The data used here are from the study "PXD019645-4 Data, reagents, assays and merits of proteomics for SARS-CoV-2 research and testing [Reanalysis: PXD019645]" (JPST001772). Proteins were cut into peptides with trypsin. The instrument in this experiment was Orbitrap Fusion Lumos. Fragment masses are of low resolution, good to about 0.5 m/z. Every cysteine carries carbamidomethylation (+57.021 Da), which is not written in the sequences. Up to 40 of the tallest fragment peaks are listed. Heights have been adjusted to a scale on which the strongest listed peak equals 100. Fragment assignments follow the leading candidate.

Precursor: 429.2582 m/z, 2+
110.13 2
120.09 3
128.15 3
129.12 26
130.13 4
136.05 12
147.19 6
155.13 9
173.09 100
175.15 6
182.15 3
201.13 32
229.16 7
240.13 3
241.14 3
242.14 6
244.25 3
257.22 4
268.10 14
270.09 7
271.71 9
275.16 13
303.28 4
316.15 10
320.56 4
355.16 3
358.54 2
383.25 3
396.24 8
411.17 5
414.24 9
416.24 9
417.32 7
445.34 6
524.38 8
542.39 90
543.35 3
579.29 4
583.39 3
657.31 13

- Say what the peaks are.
    147.19 y1
  275.16 y2
  445.34 y4
  542.39 y5
  271.71 y5(2+)
  657.31 y6
  201.13 b2
  316.15 b3
  583.39 b6
  129.12 y1-H2O
  257.22 y2-H2O
  524.38 y5-H2O
  173.09 a2
  543.35 y5 iso1

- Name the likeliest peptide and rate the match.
  SLDPGLKK
Posterior probability: 0.99

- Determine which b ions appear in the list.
  b2, b3 and b6.

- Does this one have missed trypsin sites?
  The sequence shows 1: after K7.

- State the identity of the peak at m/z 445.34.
  The signal at m/z 445.34 is annotated y4: the last 4 residues (GLKK), charge 1+.